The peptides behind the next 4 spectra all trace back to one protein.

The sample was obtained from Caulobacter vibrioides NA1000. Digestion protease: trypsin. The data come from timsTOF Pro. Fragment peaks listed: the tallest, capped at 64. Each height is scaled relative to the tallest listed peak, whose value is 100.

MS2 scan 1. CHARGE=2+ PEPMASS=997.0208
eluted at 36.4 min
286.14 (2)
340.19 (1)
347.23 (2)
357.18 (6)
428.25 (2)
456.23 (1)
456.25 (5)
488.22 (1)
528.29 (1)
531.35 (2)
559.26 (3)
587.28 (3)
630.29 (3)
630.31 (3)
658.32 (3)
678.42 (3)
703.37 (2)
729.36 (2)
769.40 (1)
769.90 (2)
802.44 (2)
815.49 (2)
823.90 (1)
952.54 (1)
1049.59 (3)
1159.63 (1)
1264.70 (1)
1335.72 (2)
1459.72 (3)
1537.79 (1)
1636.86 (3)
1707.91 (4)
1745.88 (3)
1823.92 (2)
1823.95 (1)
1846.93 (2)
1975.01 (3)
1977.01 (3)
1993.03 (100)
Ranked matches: {"AVDAVMAASQPHHFLAVTK": 0.99}
Fragment assignments: b3 (286.14), y3 (347.23), b4 (357.18), a5 (428.25), b5 (456.25), y5 (531.35), b6 (587.28), b7 (658.32), y6 (678.42), internal PHHFLA (703.37), b8 (729.36), y14 2+ (769.40), y14 2+ iso1 (769.90), y7 (815.49), b16 2+ (823.90), y8 (952.54), y9 (1049.59), y10-H2O (1159.63), y11 (1264.70), y12 (1335.72), y14 (1537.79), y15 (1636.86), y16 (1707.91), b17 (1745.88), b18 (1846.93), prec (1993.03)

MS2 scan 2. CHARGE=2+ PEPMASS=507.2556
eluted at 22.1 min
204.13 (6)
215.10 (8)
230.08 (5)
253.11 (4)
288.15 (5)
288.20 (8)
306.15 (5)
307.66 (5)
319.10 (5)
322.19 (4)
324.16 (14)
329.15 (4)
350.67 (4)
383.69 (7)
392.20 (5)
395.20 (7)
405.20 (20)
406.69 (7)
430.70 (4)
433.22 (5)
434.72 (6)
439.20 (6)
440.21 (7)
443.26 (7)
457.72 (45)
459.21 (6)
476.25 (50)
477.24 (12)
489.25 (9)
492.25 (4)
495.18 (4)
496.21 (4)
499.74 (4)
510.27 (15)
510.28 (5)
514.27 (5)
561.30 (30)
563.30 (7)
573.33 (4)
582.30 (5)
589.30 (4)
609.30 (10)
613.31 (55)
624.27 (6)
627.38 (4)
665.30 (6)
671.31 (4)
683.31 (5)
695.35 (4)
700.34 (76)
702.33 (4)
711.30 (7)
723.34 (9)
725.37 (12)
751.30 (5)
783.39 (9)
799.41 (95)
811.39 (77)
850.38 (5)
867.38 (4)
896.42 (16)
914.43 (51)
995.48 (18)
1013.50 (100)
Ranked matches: {"VDVSHANSGK": 0.99}
Fragment assignments: y2 (204.13), b2 (215.10), y7 2+ (350.67), internal DVSH (439.20), y9 2+ (457.72), y5-NH3 (459.21), y5 (476.25), b6 (609.30), y6 (613.31), y7-NH3 (683.31), y7 (700.34), b7 (723.34), y8 (799.41), b9-NH3 (850.38), b9 (867.38), y9-H2O (896.42), y9 (914.43), prec (1013.50)

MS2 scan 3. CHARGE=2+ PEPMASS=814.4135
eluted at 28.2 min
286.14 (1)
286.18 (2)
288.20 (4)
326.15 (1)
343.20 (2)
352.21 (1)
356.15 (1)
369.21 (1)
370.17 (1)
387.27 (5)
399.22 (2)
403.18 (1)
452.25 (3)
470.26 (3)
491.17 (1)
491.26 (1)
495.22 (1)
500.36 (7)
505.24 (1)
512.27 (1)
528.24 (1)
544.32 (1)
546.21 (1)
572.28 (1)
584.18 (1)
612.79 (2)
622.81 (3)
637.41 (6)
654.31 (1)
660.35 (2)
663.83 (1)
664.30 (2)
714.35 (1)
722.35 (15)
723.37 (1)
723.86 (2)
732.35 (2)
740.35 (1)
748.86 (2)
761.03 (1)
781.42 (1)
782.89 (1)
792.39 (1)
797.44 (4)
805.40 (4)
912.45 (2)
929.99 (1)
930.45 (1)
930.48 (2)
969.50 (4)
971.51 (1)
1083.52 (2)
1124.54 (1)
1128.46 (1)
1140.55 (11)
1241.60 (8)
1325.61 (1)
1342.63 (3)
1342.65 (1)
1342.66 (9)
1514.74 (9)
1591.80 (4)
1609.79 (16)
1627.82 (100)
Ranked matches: {"IATTTGNGDC(cam)HLVLR": 0.99}
Fragment assignments: b3 (286.18), y2 (288.20), b4-H2O (369.21), y3 (387.27), b5-H2O (470.26), y4 (500.36), y11-NH3 2+ (612.79), y5 (637.41), y13 2+ (722.35), y14-H2O 2+ (748.86), y6 (797.44), prec-H2O 2+ (805.40), y7 (912.45), y8 (969.50), y9 (1083.52), b11 (1128.46), y10 (1140.55), y11 (1241.60), y12-NH3 (1325.61), y12 (1342.66), y14 (1514.74), prec (1627.82)

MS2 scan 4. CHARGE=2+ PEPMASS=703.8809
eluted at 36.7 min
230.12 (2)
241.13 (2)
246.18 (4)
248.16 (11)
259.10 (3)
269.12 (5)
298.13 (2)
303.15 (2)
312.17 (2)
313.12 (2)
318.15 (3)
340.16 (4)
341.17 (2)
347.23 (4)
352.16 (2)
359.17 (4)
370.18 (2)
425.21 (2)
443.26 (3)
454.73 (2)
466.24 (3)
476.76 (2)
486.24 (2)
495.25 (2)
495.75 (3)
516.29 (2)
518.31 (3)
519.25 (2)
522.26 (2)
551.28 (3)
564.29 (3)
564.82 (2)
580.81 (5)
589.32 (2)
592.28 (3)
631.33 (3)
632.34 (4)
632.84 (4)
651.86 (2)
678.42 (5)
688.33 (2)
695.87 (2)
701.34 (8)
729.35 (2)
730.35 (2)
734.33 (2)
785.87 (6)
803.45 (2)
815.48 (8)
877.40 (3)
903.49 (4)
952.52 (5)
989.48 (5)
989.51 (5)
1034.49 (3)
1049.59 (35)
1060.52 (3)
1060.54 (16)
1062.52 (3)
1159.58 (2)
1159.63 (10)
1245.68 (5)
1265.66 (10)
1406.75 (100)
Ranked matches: {"AASQPHHFLAVTK": 0.99}
Fragment assignments: b3 (230.12), y2 (248.16), b4-H2O (340.16), y3 (347.23), b9-H2O 2+ (486.24), b9 2+ (495.25), y9-H2O 2+ (516.29), internal PHHF (519.25), b10-NH3 2+ (522.26), a6 (564.29), y10-NH3 2+ (580.81), y10 2+ (589.32), b6 (592.28), y11 2+ (632.84), y6 (678.42), b7 (729.35), y7 (815.48), y8 (952.52), b9 (989.51), y9 (1049.59), b10 (1060.54), b11 (1159.58), y10-H2O (1159.63), prec (1406.75)

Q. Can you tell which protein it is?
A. Phospho-2-dehydro-3-deoxyheptonate aldolase (CCNA_01463, A0A0H3C6M7).

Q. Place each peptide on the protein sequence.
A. AVDAVMAASQPHHFLAVTK (207-225), AASQPHHFLAVTK (213-225), IATTTGNGDCHLVLR (231-245), VDVSHANSGK (275-284).

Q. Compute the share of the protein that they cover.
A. Out of 369 residues, 44; that is 12%.